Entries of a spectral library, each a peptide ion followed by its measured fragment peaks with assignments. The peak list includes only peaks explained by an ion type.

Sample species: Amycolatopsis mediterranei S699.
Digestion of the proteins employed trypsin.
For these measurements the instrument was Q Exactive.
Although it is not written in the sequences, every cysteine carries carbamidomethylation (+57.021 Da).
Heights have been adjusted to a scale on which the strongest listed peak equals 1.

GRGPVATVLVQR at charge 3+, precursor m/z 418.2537
101.071, 0.054 imm. Q
155.082, 0.028 internal-GP
158.092, 0.031 y_1-NH3
173.091, 0.017 internal-AT
173.128, 0.152 internal-TV-CO
175.119, 0.291 y_1
183.113, 0.030 internal-TV-H2O
185.164, 0.185 internal-VL-CO
201.124, 0.056 internal-TV
213.159, 0.070 internal-VL
214.131, 0.021 b_2
228.135, 0.058 internal-VQ
254.149, 0.019 internal-GPV
258.168, 0.024 y_4^2
286.151, 0.092 y_2-NH3
303.177, 0.251 y_2
311.176, 0.087 b_7-H2O^2
360.711, 0.033 b_8-H2O^2
402.245, 0.547 y_3
439.278, 0.095 a_5
467.270, 0.174 b_5
498.301, 0.020 y_4-NH3
510.314, 0.098 a_6
515.329, 1.000 y_4
538.308, 0.213 b_6
611.362, 0.062 a_7
614.396, 0.259 y_5
621.343, 0.279 b_7-H2O
639.357, 0.297 b_7
710.433, 0.126 a_8
715.447, 0.108 y_6
738.421, 0.180 b_8
786.481, 0.019 y_7
Certainty: 99%

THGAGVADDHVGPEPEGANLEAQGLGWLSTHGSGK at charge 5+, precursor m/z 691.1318
239.113, 0.552 b_2
243.108, 0.084 internal-GAN
243.133, 0.062 internal-LE
244.107, 0.063 internal-GW
257.124, 0.089 internal-AQG
284.124, 0.214 internal-GPE
296.134, 0.093 b_3
348.188, 0.162 y_4
367.170, 0.101 b_4
424.189, 0.073 b_5
469.203, 0.128 internal-PEGAN
481.206, 0.130 b_10^2
485.246, 0.151 y_5
486.746, 0.056 y_9^2
515.259, 0.143 y_10^2
523.261, 0.114 b_6
530.744, 0.086 b_11^2
559.253, 0.283 b_12^2
586.298, 0.152 y_6
594.295, 0.058 b_7
600.312, 0.190 y_12^2
642.298, 0.062 b_20^3
655.321, 0.074 y_7-H2O
655.831, 0.193 y_13-NH3^2
663.294, 0.054 b_14-H2O^2
663.799, 0.057 b_14-H2O^2 iso1
664.335, 0.097 y_13^2
672.302, 1.000 b_14^2
673.319, 0.699 y_7
699.858, 0.329 y_14^2
709.326, 0.081 b_8
755.376, 0.095 y_15-H2O^2
764.382, 0.257 y_15^2
785.343, 0.145 b_16^2
785.850, 0.183 b_16^2 iso1
786.410, 0.387 y_8
804.849, 0.054 b_17-H2O^2
813.860, 0.285 b_17^2
820.921, 0.086 y_16^2
824.348, 0.068 b_9
849.383, 0.197 b_18^2
877.942, 0.107 y_17^2
878.445, 0.133 y_17^2 iso1
897.399, 0.061 b_19-H2O^2
897.886, 0.071 b_19-NH3^2
906.403, 0.346 b_19^2
941.966, 0.075 y_19^2
961.403, 0.065 b_10
972.493, 0.154 y_9
1029.509, 0.538 y_10
1035.489, 0.089 b_31^3
1060.476, 0.113 b_11
1117.484, 0.056 b_12
1142.587, 0.099 y_11
1199.620, 0.268 y_12
1343.579, 0.090 b_14
1398.701, 0.061 y_14
Certainty: 99%

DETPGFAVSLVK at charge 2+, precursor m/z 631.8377
102.055, 0.173 imm. E
120.081, 0.214 imm. F
129.102, 0.247 y_1-H2O
130.086, 0.127 y_1-NH3
147.113, 0.271 y_1
217.081, 0.529 a_2
245.076, 1.000 b_2
302.147, 0.043 internal-PGF
346.125, 0.171 b_3
373.186, 0.083 internal-PGFA
446.298, 0.164 y_4
459.275, 0.724 y_9^2
472.252, 0.080 internal-PGFAV
500.792, 0.052 y_10-H2O^2
509.799, 0.078 y_10^2
545.361, 0.060 y_5
559.290, 0.048 internal-PGFAVS
616.399, 0.182 y_6
763.468, 0.125 y_7
820.497, 0.323 y_8
917.545, 0.886 y_9
Certainty: 99%